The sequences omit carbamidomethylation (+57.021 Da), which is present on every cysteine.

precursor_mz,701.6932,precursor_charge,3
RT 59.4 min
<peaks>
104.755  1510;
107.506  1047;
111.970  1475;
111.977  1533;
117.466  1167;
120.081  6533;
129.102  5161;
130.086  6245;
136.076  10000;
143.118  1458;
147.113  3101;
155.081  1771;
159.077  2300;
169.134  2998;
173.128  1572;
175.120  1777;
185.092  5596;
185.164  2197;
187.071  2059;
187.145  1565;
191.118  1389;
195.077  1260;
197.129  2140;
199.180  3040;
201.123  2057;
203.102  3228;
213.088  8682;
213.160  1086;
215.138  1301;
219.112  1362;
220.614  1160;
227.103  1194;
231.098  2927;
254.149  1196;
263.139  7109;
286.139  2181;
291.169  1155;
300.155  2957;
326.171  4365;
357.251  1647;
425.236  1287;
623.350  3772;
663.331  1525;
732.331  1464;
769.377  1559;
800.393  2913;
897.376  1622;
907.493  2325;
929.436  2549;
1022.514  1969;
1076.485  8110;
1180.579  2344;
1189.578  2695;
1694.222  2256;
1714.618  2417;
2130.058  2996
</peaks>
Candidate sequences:
1) ETIVTAGELIFEHAAETGSK (0.90)
Modified residues: none | Elemental formula: C92H147N23O33 | Theoretical neutral mass: 2102.0532 Da | Precursor mass error: +2.2 ppm | From protein: 1-deoxy-D-xylulose 5-phosphate reductoisomerase (dxr, S5ZW97) | Residues whose order the peaks leave open: E1-T2, I3-L9, A14-T17, G18-S19
Marked peaks:
<peaks>
104.755  1510 ?;
107.506  1047 ?;
111.970  1475 ?;
111.977  1533 ?;
117.466  1167 ?;
120.081  6533 imm F;
129.102  5161 y1-18;
130.086  6245 y1-17;
136.076  10000 ?;
143.118  1458 ?;
147.113  3101 y1;
155.081  1771 ?;
159.077  2300 ?;
169.134  2998 ?;
173.128  1572 ?;
175.120  1777 ?;
185.092  5596 ?;
185.164  2197 ?;
187.071  2059 ?;
187.145  1565 ?;
191.118  1389 ?;
195.077  1260 ?;
197.129  2140 ?;
199.180  3040 ?;
201.123  2057 ?;
203.102  3228 a2;
213.088  8682 b2-18;
213.160  1086 ?;
215.138  1301 ?;
219.112  1362 ?;
220.614  1160 ?;
227.103  1194 ?;
231.098  2927 b2;
254.149  1196 ?;
263.139  7109 ?;
286.139  2181 ?;
291.169  1155 y3;
300.155  2957 internal-GEL;
326.171  4365 b3-18;
357.251  1647 ?;
425.236  1287 b4-18;
623.350  3772 ?;
663.331  1525 y7;
732.331  1464 ?;
769.377  1559 ?;
800.393  2913 y8;
897.376  1622 ?;
907.493  2325 ?;
929.436  2549 y9;
1022.514  1969 ?;
1076.485  8110 y10;
1180.579  2344 ?;
1189.578  2695 y11;
1694.222  2256 ?;
1714.618  2417 ?;
2130.058  2996 ?
</peaks>

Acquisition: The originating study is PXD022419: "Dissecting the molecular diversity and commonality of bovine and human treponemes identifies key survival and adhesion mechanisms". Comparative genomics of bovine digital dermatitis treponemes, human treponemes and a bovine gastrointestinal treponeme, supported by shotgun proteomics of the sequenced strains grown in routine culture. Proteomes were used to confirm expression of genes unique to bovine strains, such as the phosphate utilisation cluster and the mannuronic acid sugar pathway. Sample details: organism: Treponema pedis; material: cell pellet. Protein cleavage by trypsin. Which instrument? Q Exactive.